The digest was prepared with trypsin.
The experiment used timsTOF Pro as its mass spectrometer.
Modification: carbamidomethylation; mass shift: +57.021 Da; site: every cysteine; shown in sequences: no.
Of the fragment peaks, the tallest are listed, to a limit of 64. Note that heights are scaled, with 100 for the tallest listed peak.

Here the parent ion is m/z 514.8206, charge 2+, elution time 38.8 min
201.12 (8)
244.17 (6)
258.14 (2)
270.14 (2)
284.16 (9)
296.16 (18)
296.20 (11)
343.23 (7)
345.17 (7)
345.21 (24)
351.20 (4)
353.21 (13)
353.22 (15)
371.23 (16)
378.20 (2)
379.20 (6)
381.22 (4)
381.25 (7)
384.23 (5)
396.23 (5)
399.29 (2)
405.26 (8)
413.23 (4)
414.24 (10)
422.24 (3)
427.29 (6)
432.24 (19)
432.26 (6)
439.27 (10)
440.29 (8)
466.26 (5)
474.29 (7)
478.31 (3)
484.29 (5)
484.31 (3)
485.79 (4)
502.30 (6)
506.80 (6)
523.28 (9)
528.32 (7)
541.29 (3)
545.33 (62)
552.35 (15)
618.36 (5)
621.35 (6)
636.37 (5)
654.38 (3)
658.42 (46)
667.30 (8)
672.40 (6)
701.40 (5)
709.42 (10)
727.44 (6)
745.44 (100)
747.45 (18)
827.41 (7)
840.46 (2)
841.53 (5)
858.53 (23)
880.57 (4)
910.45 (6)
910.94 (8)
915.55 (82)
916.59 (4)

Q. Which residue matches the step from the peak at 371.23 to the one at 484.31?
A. A gap of 113.08 fits leucine or isoleucine (L/I), residue mass 113.08.

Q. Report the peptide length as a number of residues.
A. Peptide length = 10 residues.

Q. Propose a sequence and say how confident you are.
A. LGISILSTPK, 0.99

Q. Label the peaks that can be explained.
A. y2 (244.17) | y3 (345.21) | b4-H2O (353.22) | b4 (371.23) | y4-H2O (414.24) | y4 (432.24) | b5 (484.31) | y5 (545.33) | y6 (658.42) | y7-H2O (727.44) | y7 (745.44) | y8 (858.53) | y9 (915.55)

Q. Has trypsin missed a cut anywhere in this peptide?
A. Count: 0.

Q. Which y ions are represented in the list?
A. y2, y3, y4, y5, y6, y7, y8 and y9.